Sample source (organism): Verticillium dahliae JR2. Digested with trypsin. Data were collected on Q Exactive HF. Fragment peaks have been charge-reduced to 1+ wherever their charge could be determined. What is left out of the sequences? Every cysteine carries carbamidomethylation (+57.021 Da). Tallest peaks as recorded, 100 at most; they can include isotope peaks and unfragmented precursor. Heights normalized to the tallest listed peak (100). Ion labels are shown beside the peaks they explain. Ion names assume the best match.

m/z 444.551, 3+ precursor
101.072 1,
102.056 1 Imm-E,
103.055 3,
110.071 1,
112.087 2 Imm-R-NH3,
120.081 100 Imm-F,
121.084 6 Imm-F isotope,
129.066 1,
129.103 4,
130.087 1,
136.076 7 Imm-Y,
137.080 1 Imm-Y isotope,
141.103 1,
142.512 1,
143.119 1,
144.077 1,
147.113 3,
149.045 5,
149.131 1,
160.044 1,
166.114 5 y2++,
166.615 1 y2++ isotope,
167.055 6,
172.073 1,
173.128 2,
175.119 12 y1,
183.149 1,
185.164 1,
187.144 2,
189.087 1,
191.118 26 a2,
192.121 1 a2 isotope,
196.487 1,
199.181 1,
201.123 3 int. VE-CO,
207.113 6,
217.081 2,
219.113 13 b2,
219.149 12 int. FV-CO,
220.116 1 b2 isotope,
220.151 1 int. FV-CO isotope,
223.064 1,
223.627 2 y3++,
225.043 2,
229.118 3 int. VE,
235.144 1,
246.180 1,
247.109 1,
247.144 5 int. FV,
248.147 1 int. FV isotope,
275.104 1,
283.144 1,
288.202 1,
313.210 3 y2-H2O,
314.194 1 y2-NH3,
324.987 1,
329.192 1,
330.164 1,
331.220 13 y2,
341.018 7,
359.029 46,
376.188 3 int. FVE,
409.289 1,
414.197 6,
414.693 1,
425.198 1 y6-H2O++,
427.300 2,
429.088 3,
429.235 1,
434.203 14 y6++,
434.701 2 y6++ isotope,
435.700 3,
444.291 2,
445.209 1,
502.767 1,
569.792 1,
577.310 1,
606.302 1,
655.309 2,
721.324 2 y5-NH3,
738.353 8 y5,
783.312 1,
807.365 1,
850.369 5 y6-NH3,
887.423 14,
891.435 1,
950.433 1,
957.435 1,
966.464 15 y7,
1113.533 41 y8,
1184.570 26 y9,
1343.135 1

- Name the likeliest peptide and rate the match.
    FAFVEYEDRR, 99%

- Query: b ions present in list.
  b2.

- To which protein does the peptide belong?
  RRM domain-containing protein (BJF96_g998, A0A2J8DWL0), residues 49 to 58.

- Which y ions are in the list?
  y1, y2, y3, y5, y6, y7, y8 and y9.

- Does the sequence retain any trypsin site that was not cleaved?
  The missed-cleavage count is 1, with no cut after R9.